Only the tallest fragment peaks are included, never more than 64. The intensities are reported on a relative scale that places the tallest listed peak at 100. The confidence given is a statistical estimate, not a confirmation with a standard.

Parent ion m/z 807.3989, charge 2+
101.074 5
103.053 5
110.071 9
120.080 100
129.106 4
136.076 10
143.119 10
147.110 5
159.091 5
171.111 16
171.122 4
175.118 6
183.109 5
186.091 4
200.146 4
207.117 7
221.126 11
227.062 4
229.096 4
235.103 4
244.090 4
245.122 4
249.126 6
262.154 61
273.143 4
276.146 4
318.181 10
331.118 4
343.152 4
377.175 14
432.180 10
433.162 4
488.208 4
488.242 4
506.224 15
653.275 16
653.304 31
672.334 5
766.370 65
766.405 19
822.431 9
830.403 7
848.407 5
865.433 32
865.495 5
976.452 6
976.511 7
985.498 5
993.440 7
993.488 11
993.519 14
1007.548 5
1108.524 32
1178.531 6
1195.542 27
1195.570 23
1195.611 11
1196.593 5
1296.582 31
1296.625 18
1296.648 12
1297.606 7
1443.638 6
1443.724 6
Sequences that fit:
  GLFTSDQVLFEDSR (confident, 99%)
Chemical formula: C71H108N18O25; Theoretical neutral mass: 1612.7733 Da; Intensity explained: 55%; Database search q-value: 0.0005; Neutral mass: 1612.783 Da; Residues the ladder does not order: G1-L2, L9-F10
Interpreted peaks:
| m/z | ion |
|---|---|
| 120.080 | immonium F |
| 143.119 | a2 |
| 171.111 | b2 |
| 175.118 | y1 |
| 244.090 | int. DQ |
| 245.122 | y2-NH3 |
| 262.154 | y2 |
| 318.181 | b3 |
| 377.175 | y3 |
| 488.208 | y4-H2O |
| 488.242 | b5-H2O |
| 506.224 | y4 |
| 766.370 | y6 |
| 830.403 | b8-H2O |
| 848.407 | b8 |
| 865.433 | y7 |
| 993.488 | y8 |
| 1108.524 | y9 |
| 1178.531 | y10-NH3 |
| 1195.570 | y10 |
| 1296.625 | y11 |

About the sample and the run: The sample under study is from Cannabis sativa. Conditions of this sample: material: hypocotyl; treatment: cadmium + silicon. Digested with trypsin. Instrument: TripleTOF 6600, CID.